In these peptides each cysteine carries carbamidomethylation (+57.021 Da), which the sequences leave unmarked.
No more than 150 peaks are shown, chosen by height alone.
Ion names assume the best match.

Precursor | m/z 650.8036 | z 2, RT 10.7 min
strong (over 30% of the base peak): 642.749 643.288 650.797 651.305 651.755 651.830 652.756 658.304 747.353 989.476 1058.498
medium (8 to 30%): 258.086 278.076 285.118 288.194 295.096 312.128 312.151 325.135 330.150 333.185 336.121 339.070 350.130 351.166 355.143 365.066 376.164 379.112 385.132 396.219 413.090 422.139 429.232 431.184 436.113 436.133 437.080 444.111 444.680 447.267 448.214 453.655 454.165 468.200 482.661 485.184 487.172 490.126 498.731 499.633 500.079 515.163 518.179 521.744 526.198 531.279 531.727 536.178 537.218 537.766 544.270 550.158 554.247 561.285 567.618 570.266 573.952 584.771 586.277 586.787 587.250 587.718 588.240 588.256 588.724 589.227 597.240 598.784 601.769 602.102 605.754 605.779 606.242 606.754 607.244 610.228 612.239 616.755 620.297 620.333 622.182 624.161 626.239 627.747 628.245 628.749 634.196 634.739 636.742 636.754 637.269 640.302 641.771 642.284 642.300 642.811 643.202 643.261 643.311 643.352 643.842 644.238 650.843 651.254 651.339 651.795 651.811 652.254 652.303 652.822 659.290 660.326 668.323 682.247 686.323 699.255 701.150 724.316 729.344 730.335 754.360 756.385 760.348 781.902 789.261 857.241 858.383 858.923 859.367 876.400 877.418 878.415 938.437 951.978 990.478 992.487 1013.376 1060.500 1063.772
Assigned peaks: y2 288.19; y4 531.28; y5 660.33; y6 747.35; y7 876.40; y8 989.48; y9 1058.50; b3 312.13; b5 554.25; y5-NH3 643.29; y6-H2O 729.34; y6-NH3 730.34; y7-H2O 858.38; y7-NH3 859.37; y10-H2O^2 584.77; b3-NH3 295.10; b5-NH3 537.22; precursor-NH3^2 642.30; precursor^2 650.80; precursor^2 isotope 651.31; y8 isotope 990.48
First choice: NQS(-h2o)LESEQDLR
Confidence in the match: 90%
Mods: dehydration on S3 | Mass error: -9.9 ppm | Intensity explained: 23% | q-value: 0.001 | Order not shown by the fragments: N1-Q2, Q8-D9, L10-R11

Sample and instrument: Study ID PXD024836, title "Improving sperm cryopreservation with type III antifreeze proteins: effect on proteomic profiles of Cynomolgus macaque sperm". Experimental condition: organism: Macaca fascicularis; material: sperm. For digestion, trypsin was used. Acquisition was done on timsTOF Pro.